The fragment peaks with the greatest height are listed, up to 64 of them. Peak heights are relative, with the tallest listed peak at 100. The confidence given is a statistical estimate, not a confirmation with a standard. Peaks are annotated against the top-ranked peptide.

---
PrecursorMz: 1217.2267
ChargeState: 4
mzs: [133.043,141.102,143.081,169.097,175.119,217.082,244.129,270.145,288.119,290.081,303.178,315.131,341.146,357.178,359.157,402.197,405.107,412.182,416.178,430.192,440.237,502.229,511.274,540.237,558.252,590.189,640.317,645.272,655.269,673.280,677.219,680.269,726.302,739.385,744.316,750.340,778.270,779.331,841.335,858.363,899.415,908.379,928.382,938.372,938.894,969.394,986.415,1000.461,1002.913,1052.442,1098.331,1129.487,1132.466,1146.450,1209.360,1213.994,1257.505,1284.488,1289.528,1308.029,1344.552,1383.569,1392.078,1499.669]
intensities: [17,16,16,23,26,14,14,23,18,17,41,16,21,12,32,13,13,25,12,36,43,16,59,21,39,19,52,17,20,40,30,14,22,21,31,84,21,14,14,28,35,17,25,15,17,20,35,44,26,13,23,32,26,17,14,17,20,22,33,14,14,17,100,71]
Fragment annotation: [(175.119, "y1 +R"), (303.178, "y2 +Q"), (440.237, "y3 +H"), (511.274, "y4 +A"), (640.317, "y5 +E"), (739.385, "y6 +V"), (899.415, "y7 +C(cam)"), (1000.461, "y8 +T"), (1289.528, "y10 +C(cam)E"), (645.272, "y10(2+)"), (1499.669, "y12 +PL"), (750.340, "y12(2+)"), (1002.913, "y16(2+)"), (1052.442, "y17(2+) +V"), (1132.466, "y18(2+) +C(cam)"), (1213.994, "y19(2+) +Y"), (1257.505, "y20(2+) +S"), (1308.029, "y21(2+) +T"), (1392.078, "y23(2+) +PA"), (928.382, "y23(3+)"), (143.081, "b2 +AA"), (244.129, "b3 +T"), (359.157, "b4 +D"), (430.192, "b5 +A"), (558.252, "b6 +Q"), (673.280, "b7 +D"), (744.316, "b8 +A"), (858.363, "b9 +N"), (986.415, "b10 +Q"), (1146.450, "b11 +C(cam)"), (1383.569, "y23-NH3(2+)"), (341.146, "b4-H2O"), (412.182, "b5-H2O"), (540.237, "b6-H2O"), (655.269, "b7-H2O"), (726.302, "b8-H2O"), (841.335, "b9-NH3"), (969.394, "b10-NH3"), (402.197, "a5"), (141.102, "int(AP-CO)"), (169.097, "int(AP)"), (217.082, "int(TD)"), (270.145, "int(PAT)"), (288.119, "int(ATD)"), (290.081, "int(C(cam)E)"), (315.131, "int(DAQ)"), (357.178, "int(PATS)"), (405.107, "int(C(cam)ED)"), (416.178, "int(TDAQ)"), (680.269, "int(PATSYC(cam))"), (133.043, "immonium C(cam)")]
Top candidate: AATDAQDANQC(cam)C(cam)TSC(cam)EDNAPATSYC(cam)VEC(cam)SEPLC(cam)ETC(cam)VEAHQR (confidence 99%)
Modifications: carbamidomethylation on C11, carbamidomethylation on C12, carbamidomethylation on C15, carbamidomethylation on C25, carbamidomethylation on C28, carbamidomethylation on C33 and carbamidomethylation on C36 | Elemental formula: C188H293N59O79S7 | Monoisotopic mass: 4864.8769 Da | Share of listed intensity explained: 85% | Bonds covered: 27 of 41 | Measured neutral mass: 4864.878 Da | Order taken from the database: C12-A19, P20-A21, E27-E30, P31-L32, C33-E34

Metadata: Sampled organism(s): Homo sapiens. Instrument of acquisition: Orbitrap Fusion.